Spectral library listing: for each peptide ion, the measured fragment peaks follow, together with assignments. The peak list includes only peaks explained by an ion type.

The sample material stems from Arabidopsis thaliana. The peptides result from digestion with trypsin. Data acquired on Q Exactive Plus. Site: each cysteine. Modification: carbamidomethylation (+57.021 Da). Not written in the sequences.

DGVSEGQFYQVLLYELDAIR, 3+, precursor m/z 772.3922
- m/z 175.119 intensidad 174 [y_1+]
- m/z 213.159 intensidad 83 [int VL]
- m/z 217.082 intensidad 54 [int SE]
- m/z 244.129 intensidad 90 [a_3+]
- m/z 249.159 intensidad 79 [int LY-CO]
- m/z 265.119 intensidad 53 [int YE-CO]
- m/z 272.124 intensidad 131 [b_3+]
- m/z 277.154 intensidad 58 [int LY]
- m/z 288.203 intensidad 56 [y_2+]
- m/z 292.130 intensidad 84 [int YQ]
- m/z 293.112 intensidad 125 [int YE]
- m/z 359.158 intensidad 57 [b_4+]
- m/z 359.240 intensidad 252 [y_3+]
- m/z 474.267 intensidad 184 [y_4+]
- m/z 587.350 intensidad 365 [y_5+]
- m/z 673.273 intensidad 76 [b_7+]
- m/z 716.393 intensidad 454 [y_6+]
- m/z 820.340 intensidad 113 [b_8+]
- m/z 879.456 intensidad 999 [y_7+]
- m/z 983.402 intensidad 62 [b_9+]
- m/z 992.540 intensidad 680 [y_8+]
- m/z 1093.452 intensidad 66 [b_10-H2O+]
- m/z 1105.623 intensidad 328 [y_9+]
- m/z 1111.464 intensidad 199 [b_10+]
- m/z 1204.695 intensidad 130 [y_10+]
- m/z 1210.541 intensidad 223 [b_11+]
- m/z 1323.627 intensidad 53 [b_12+]
Certainty: firm, 99%

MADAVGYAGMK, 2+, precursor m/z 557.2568
- m/z 84.082 intensidad 25 [immonium K-NH3]
- m/z 104.053 intensidad 999 [immonium M]
- m/z 129.102 intensidad 58 [y_1-H2O+]
- m/z 130.086 intensidad 38 [y_1-NH3+]
- m/z 136.076 intensidad 25 [immonium Y]
- m/z 143.118 intensidad 23 [int AV-CO]
- m/z 147.113 intensidad 78 [y_1+]
- m/z 159.076 intensidad 29 [int AD-CO]
- m/z 171.112 intensidad 18 [int AV]
- m/z 175.090 intensidad 769 [a_2+]
- m/z 187.072 intensidad 65 [int AD]
- m/z 193.097 intensidad 16 [int GY-CO]
- m/z 203.085 intensidad 356 [b_2+]
- m/z 221.092 intensidad 24 [int GY]
- m/z 258.108 intensidad 101 [int ADA]
- m/z 278.153 intensidad 48 [y_2+]
- m/z 286.140 intensidad 47 [int DAV]
- m/z 292.129 intensidad 26 [int GYA]
- m/z 318.112 intensidad 398 [b_3+]
- m/z 335.174 intensidad 197 [y_3+]
- m/z 343.161 intensidad 41 [int DAVG]
- m/z 349.152 intensidad 46 [int GYAG]
- m/z 357.177 intensidad 32 [int ADAV]
- m/z 361.154 intensidad 69 [a_4+]
- m/z 389.148 intensidad 133 [b_4+]
- m/z 406.211 intensidad 216 [y_4+]
- m/z 569.277 intensidad 80 [y_5+]
- m/z 626.296 intensidad 625 [y_6+]
- m/z 725.366 intensidad 291 [y_7+]
- m/z 796.402 intensidad 209 [y_8+]
- m/z 893.424 intensidad 18 [y_9-H2O+]
- m/z 911.428 intensidad 417 [y_9+]
- m/z 982.466 intensidad 252 [y_10+]
Certainty: firm, 99%

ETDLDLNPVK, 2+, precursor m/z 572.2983
- m/z 84.045 intensidad 99 [immonium E-H2O]
- m/z 84.081 intensidad 109 [immonium K-NH3]
- m/z 86.097 intensidad 999 [immonium L/I]
- m/z 87.056 intensidad 37 [immonium N]
- m/z 88.040 intensidad 139 [immonium D]
- m/z 102.055 intensidad 138 [a_1+]
- m/z 129.102 intensidad 176 [y_1-H2O+]
- m/z 130.086 intensidad 119 [y_1-NH3+]
- m/z 147.113 intensidad 308 [y_1+]
- m/z 169.133 intensidad 83 [int PV-CO]
- m/z 189.087 intensidad 30 [int TD-CO]
- m/z 197.128 intensidad 86 [int PV]
- m/z 201.123 intensidad 216 [int DL-CO]
- m/z 203.102 intensidad 170 [a_2+]
- m/z 213.087 intensidad 154 [b_2-H2O+]
- m/z 217.081 intensidad 46 [int TD]
- m/z 228.133 intensidad 42 [int LN]
- m/z 229.117 intensidad 108 [int DL]
- m/z 231.098 intensidad 71 [b_2+]
- m/z 246.181 intensidad 60 [y_2+]
- m/z 311.170 intensidad 51 [int NPV]
- m/z 328.113 intensidad 135 [b_3-H2O+]
- m/z 343.161 intensidad 44 [int DLN]
- m/z 343.233 intensidad 590 [y_3+]
- m/z 344.144 intensidad 75 [int DLD]
- m/z 346.122 intensidad 53 [b_3+]
- m/z 440.250 intensidad 41 [y_4-NH3+]
- m/z 441.198 intensidad 82 [b_4-H2O+]
- m/z 457.278 intensidad 166 [y_4+]
- m/z 556.224 intensidad 89 [b_5-H2O+]
- m/z 570.360 intensidad 304 [y_5+]
- m/z 685.387 intensidad 669 [y_6+]
- m/z 798.473 intensidad 182 [y_7+]
- m/z 913.496 intensidad 273 [y_8+]
Certainty: firm, 99%

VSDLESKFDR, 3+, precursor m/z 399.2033
- m/z 84.045 intensidad 41 [immonium E-H2O]
- m/z 84.081 intensidad 145 [immonium K-NH3]
- m/z 86.097 intensidad 999 [immonium L/I]
- m/z 102.055 intensidad 80 [immonium E]
- m/z 120.081 intensidad 282 [immonium F]
- m/z 158.092 intensidad 40 [y_1-NH3+]
- m/z 159.113 intensidad 136 [a_2+]
- m/z 175.071 intensidad 108 [int SD-CO]
- m/z 175.119 intensidad 372 [y_1+]
- m/z 187.108 intensidad 75 [b_2+]
- m/z 201.123 intensidad 225 [int DL-CO]
- m/z 203.066 intensidad 185 [int SD]
- m/z 215.139 intensidad 83 [int LE-CO]
- m/z 216.134 intensidad 60 [int SK]
- m/z 229.117 intensidad 82 [int DL]
- m/z 243.135 intensidad 88 [int LE]
- m/z 290.144 intensidad 60 [y_2+]
- m/z 316.149 intensidad 131 [int SDL]
- m/z 326.674 intensidad 107 [y_5++]
- m/z 382.190 intensidad 149 [y_6-H2O++]
- m/z 391.195 intensidad 85 [y_6++]
- m/z 437.214 intensidad 248 [y_3+]
- m/z 445.191 intensidad 34 [int SDLE]
- m/z 447.737 intensidad 286 [y_7++]
- m/z 505.250 intensidad 165 [y_8++]
- m/z 539.761 intensidad 71 [y_9-H2O++]
- m/z 548.767 intensidad 488 [y_9++]
- m/z 565.308 intensidad 110 [y_4+]
- m/z 635.317 intensidad 32 [y_5-NH3+]
- m/z 652.340 intensidad 581 [y_5+]
- m/z 763.372 intensidad 56 [y_6-H2O+]
- m/z 781.383 intensidad 419 [y_6+]
- m/z 894.466 intensidad 123 [y_7+]
Certainty: firm, 99%